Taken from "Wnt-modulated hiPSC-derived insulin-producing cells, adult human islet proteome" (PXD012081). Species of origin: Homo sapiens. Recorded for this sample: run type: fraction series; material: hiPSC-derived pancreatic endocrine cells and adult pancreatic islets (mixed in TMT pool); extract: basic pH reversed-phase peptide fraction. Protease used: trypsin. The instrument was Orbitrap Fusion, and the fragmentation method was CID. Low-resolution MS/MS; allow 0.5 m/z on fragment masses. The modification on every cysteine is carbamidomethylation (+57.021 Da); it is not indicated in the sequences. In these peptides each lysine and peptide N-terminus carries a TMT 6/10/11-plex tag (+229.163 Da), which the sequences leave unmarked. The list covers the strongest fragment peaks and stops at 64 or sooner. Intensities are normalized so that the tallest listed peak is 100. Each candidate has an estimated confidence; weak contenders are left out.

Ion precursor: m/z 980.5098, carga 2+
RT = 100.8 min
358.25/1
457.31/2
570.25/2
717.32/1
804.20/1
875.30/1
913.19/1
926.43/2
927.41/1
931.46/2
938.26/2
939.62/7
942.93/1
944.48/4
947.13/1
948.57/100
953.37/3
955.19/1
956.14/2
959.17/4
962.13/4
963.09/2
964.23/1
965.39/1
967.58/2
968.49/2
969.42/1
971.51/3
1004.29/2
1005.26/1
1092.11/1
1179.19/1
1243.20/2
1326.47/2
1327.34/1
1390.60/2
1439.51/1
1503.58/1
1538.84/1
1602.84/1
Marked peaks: y11 = 1390.60; b3 +QVI = 570.25; b7 = 1004.29; parent-H2O²⁺ = 971.51; b7 isotope = 1005.26
Sequence: QVIFSAEQTYELM[Oxidation]R
Estimated confidence: very likely, 90%
Chemical formula: C84[13C]4H139N20[15N]O27S | Monoisotopic mass: 1958.9975 Da | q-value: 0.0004 | From protein: Nuclear pore complex protein Nup85 (NUP85, Q9BW27) | Observed mass: 1959.005 Da | Order not fixed by the main ion series: Q1-I3, F4-E7, Q8-R14